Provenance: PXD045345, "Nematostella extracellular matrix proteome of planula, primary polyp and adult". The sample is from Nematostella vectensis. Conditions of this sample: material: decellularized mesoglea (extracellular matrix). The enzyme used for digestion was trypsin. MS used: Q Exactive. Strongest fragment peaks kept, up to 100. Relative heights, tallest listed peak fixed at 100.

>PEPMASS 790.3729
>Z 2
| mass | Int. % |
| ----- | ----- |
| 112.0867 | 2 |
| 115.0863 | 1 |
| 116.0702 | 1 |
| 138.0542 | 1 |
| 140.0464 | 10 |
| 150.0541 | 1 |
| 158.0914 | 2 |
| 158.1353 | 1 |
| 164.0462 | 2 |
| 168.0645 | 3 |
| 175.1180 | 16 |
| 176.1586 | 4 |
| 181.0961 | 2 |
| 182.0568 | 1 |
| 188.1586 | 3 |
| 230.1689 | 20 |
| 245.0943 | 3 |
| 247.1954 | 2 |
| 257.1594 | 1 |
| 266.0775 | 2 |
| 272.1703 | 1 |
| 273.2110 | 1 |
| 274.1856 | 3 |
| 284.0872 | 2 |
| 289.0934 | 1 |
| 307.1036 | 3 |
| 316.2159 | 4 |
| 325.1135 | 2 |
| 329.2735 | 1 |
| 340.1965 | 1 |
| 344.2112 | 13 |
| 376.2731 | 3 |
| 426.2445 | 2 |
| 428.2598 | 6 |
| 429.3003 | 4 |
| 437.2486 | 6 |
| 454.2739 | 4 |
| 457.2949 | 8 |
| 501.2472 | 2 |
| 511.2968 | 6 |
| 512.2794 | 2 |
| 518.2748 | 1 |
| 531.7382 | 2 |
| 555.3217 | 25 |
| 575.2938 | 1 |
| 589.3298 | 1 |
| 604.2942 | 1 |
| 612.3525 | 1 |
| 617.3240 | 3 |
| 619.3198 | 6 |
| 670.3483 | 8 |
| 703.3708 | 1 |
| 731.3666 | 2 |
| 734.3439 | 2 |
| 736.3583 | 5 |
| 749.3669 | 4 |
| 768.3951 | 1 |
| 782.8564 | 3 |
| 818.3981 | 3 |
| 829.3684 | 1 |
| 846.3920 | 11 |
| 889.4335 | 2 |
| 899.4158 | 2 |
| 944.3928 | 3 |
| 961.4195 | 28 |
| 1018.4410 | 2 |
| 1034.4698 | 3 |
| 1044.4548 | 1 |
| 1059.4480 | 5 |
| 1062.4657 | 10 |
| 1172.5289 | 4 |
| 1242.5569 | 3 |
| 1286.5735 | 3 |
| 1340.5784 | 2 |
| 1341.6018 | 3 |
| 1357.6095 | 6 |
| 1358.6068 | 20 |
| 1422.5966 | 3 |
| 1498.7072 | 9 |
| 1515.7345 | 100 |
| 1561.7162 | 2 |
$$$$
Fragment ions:
mz,ion
175.1180,y1
274.1856,y2
518.2748,y4
619.3198,y5
734.3439,y6
344.2112,b1
457.2949,b2
617.3240,b3
731.3666,b4
846.3920,b5
961.4195,b6
1062.4657,b7
158.0914,y1-NH3
257.1594,y2-NH3
454.2739,y4-CH4SO
501.2472,y4-NH3
555.3217,y5-CH4SO
670.3483,y6-CH4SO
899.4158,y8-CH4SO
1059.4480,y9-CH4SO
1172.5289,y10-CH4SO
829.3684,b5-NH3
944.3928,b6-NH3
1044.4548,b7-H2O
1242.5569,b9-CH4SO
316.2159,a1
429.3003,a2
589.3298,a3
703.3708,a4
818.3981,a5
1034.4698,a7
112.0867,immonium R-NH3
230.1689,cleaved tag
Interpretation: [TMT6plex]-NLC[Carbamidomethyl]NDDTPM[Oxidation]VR
P(correct): 0.99
Alternative assignments: none in contention
PTMs: a TMT 6/10/11-plex tag on the N-terminus, carbamidomethylation on C3 and oxidation on M9 | Monoisotopic mass: 1578.7333 Da | Error: -1.3 ppm | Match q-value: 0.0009 | From protein: Phosphatase PP2A regulatory subunit A/Splicing factor 3B subunit 1-like HEAT repeat domain-containing protein (NEMVEDRAFT_v1g237453, A7SRI7) | Residues: 172-182 | Organism: Nematostella vectensis | Measured neutral mass: 1578.731 Da